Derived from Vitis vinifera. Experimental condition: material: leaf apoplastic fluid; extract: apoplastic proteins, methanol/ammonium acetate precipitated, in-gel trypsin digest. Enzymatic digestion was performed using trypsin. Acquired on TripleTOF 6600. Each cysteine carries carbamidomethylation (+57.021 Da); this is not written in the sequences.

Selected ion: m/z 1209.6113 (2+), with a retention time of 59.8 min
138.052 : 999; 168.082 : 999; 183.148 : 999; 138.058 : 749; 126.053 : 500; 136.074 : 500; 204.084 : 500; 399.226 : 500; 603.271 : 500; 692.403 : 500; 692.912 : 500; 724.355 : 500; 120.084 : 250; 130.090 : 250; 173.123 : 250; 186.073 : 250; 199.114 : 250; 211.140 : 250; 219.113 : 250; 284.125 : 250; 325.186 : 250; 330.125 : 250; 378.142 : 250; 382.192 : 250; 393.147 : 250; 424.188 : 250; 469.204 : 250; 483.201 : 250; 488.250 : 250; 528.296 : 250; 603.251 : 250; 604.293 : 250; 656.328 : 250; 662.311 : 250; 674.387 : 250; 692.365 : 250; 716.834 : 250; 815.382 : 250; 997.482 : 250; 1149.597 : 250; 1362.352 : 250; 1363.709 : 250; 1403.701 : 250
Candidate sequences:
#1 (+26.02)-AINYDLLNNPDAVATDPTISFK (confidence 40%)
Observed mass: 2417.208 Da
Peak identities: 183.148 a(2), 136.074 imm. Y, 399.226 PTIS internal, 603.271 b(5), 692.403 y(6), 130.090 y(1)-NH3, 211.140 b(2), 284.125 PDA internal, 325.186 b(3), 488.250 b(4), 674.387 y(6)-H2O, 1149.597 y(11)